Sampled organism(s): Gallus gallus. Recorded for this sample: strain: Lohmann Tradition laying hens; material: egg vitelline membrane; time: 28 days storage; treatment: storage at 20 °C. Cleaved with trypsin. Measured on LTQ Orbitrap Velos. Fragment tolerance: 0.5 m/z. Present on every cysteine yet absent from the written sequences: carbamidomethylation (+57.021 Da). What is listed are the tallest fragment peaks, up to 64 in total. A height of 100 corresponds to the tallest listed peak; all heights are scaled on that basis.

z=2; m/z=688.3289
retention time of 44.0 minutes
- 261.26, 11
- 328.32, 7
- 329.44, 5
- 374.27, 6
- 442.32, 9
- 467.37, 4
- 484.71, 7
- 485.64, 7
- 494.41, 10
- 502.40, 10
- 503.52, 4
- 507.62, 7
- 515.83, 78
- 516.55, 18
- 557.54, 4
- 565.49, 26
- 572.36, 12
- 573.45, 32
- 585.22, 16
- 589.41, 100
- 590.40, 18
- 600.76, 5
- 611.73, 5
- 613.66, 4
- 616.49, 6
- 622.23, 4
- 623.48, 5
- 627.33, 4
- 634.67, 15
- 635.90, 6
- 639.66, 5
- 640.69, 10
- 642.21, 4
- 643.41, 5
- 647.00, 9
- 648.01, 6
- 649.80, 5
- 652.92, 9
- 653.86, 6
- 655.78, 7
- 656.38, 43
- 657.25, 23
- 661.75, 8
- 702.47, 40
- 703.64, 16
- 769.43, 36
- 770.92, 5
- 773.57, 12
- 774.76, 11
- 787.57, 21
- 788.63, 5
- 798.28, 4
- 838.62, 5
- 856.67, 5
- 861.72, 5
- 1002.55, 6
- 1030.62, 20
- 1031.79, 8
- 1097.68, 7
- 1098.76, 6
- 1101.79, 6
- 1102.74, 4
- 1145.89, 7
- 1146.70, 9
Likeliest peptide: ETDPCALSQLNK
Est. probability: 99%
Mods: only the fixed ones
Bond coverage: 9 of 11
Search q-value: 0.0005
Precursor neutral mass: 1374.643 Da
Ion assignments:
261.26 → y2
374.27 → y3
502.40 → y4
589.41 → y5
702.47 → y6
773.57 → y7
467.37 → y8^2+
1030.62 → y9
515.83 → y9^2+
573.45 → y10^2+
787.57 → b7
1002.55 → b9
572.36 → y5-NH3
328.32 → b3-H2O
585.22 → b5-H2O
656.38 → b6-H2O
769.43 → b7-H2O
1097.68 → b10-H2O
503.52 → y4 13C
590.40 → y5 13C
657.25 → b6-H2O 13C
703.64 → y6 13C
788.63 → b7 13C
1031.79 → y9 13C